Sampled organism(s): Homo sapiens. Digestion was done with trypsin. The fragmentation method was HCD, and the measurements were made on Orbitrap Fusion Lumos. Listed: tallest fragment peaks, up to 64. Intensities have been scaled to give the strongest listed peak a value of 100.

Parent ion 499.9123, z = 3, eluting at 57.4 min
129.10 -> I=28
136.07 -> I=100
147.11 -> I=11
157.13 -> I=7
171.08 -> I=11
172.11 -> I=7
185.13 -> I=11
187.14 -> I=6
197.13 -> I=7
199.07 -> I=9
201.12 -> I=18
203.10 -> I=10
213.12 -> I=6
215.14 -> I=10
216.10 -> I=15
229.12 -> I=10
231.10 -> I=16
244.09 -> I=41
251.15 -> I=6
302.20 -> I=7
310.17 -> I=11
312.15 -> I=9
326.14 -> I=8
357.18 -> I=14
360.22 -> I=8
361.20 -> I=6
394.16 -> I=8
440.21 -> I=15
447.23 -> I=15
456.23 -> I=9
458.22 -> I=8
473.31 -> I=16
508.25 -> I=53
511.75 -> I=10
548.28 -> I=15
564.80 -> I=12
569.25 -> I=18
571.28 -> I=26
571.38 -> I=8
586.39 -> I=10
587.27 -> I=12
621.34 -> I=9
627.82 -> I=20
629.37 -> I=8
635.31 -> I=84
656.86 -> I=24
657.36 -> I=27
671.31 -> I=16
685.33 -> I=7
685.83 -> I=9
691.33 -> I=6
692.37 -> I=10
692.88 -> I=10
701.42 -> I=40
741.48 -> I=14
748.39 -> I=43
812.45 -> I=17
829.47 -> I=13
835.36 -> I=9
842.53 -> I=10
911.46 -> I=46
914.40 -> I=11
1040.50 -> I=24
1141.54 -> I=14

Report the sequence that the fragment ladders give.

Precursor m/z 499.9123, charge 3+, neutral mass 1496.715 Da.

The y series is read from the C-terminus and starts from water plus a proton (19.018):
y1 147.11: +128.09 = K
y2 310.17: +163.06 = Y
y3 447.23: +137.06 = H
y4 548.28: +101.05 = T
y5 635.31: +87.03 = S
y6 748.39: +113.08 = L/I
y7 911.46: +163.07 = Y
y8 1040.50: +129.04 = E
y9 1141.54: +101.04 = T
Last y ion to whole peptide (MH+): 356.18 = a stretch that the mass alone does not identify

For the b series, read from the N-terminus and start from a proton (1.007):
b2 244.09: +243.08 = possibly D + Q, or E + N, or G + W
b3 357.18: +113.09 = L/I
b4 458.22: +101.04 = T
b5 587.27: +129.05 = E

So far the sequence reads <gap 243.08>LTEYLSTHYK, with masses in place of the unread parts. L is written for L/I.

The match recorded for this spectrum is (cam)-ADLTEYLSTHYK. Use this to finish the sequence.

243.08 Da is (cam)-AD, whose residues add up to 243.086.
Total: 1496.715 Da calculated, 1496.715 Da from the precursor.

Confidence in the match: 0.90
Peak assignments:
y1+ 147.11
y2+ 310.17
y3+ 447.23
y4+ 548.28
y5+ 635.31
y6+ 748.39
y7+ 911.46
y7++ 456.23
y8+ 1040.50
y9+ 1141.54
y9++ 571.28
y10++ 627.82
y11++ 685.33
b2+ 244.09
b3+ 357.18
b4+ 458.22
b5+ 587.27
y1-H2O+ 129.10
y8-H2O++ 511.75
b4-H2O+ 440.21
b5-H2O+ 569.25
a2+ 216.10
int LT-CO 187.14
int LT-H2O 197.13
int LS 201.12
int TE-CO 203.10
int LT 215.14
int DL 229.12
int TE 231.10
int STH 326.14
int TEY 394.16
imm(Y) 136.07
y11++ iso1 685.83